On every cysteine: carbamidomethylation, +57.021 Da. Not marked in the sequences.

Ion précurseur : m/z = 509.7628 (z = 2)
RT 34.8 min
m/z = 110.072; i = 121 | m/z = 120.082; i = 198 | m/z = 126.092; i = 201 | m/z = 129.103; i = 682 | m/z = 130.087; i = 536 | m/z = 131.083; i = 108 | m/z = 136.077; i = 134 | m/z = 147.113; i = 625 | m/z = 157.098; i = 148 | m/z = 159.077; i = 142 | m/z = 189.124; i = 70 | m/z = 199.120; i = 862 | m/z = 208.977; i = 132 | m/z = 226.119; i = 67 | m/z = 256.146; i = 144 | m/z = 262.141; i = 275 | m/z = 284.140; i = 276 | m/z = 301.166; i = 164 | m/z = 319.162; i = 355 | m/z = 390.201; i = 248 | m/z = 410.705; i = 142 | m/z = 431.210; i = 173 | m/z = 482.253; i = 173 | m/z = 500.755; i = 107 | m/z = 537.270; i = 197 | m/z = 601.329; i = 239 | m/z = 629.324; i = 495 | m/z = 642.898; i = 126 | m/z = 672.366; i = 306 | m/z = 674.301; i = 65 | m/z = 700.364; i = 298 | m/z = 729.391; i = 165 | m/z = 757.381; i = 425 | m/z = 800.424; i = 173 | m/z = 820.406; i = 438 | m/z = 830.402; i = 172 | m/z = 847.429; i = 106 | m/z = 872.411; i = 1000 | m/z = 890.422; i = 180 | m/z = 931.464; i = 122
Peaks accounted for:
147.113  y(1) +K
262.141  y(2) +D
319.162  y(3) +G
390.201  y(4) +A
537.270  y(5) +F
820.406  y(7) +PW
410.705  y(7)++
199.120  b(1) +[Acetyl]-R
482.253  b(3) +PW
629.324  b(4) +F
700.364  b(5) +A
757.381  b(6) +G
872.411  b(7) +D
129.103  y(1)-H2O
130.087  y(1)-NH3
601.329  a(4)
672.366  a(5)
729.391  a(6)
500.755  prec-H2O++
256.146  int. PW-CO
284.140  int. PW
431.210  int. PWF
674.301  int. PWFAGD
120.082  immonium F
Peptide call: [Acetyl]-RPWFAGDK - 99%
Elemental formula: C48H67N13O12
Theoretical neutral mass: 1017.5032 Da
Precursor error: +7.7 ppm
Species: Homo sapiens
Neutral mass: 1017.511 Da

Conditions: The sample was sourced from Homo sapiens. The enzyme used for digestion was trypsin. Peptide fragmentation: HCD.